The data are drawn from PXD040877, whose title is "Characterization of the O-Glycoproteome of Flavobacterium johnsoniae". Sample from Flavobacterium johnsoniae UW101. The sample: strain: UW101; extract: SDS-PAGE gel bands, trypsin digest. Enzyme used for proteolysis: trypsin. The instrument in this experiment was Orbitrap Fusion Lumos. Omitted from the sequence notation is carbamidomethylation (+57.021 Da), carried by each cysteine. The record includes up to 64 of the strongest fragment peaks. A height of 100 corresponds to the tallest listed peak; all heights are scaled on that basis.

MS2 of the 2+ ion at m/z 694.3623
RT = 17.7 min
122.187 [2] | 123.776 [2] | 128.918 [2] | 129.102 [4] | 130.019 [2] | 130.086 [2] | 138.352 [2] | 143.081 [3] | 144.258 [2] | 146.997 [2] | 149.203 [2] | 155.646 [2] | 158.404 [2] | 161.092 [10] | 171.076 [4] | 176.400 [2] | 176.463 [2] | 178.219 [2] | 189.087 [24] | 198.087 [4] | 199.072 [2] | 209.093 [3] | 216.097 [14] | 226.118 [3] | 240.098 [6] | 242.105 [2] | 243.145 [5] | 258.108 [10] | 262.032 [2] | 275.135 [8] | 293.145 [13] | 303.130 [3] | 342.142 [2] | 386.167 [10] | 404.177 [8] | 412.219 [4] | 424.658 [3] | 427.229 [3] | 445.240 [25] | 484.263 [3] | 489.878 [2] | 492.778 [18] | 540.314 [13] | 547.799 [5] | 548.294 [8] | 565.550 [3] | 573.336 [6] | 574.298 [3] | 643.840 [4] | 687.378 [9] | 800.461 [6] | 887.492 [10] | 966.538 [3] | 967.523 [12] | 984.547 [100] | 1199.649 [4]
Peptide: TSSQPSINKPSNK 99%
Theoretical neutral mass: 1386.7103 Da
Mass error: -0.2 ppm
Bonds covered: 8 of 12
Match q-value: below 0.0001
Protein: PKD domain containing protein (Fjoh_1123, A5FKW5)
Species: Flavobacterium johnsoniae
Order not fixed by the main ion series: S3-Q4, P10-K13
Fragment ions: y1-H2O (129.102), y1-NH3 (130.086), a2 (161.092), b2-H2O (171.076), b2 (189.087), internal SQ-H2O (198.087), internal SQ (216.097), internal QP (226.118), y2-H2O (243.145), b3-H2O (258.108), internal SSQ (303.130), b4-H2O (386.167), b4 (404.177), internal PSIN (412.219), y4-H2O (427.229), y4 (445.240), y9-NH3^2 (484.263), y9^2 (492.778), internal PSINK (540.314), y10-H2O^2 (547.799), y10-NH3^2 (548.294), y5 (573.336), y12^2 (643.840), y6 (687.378), y7 (800.461), y8 (887.492), y9-H2O (966.538), y9-NH3 (967.523), y9 (984.547)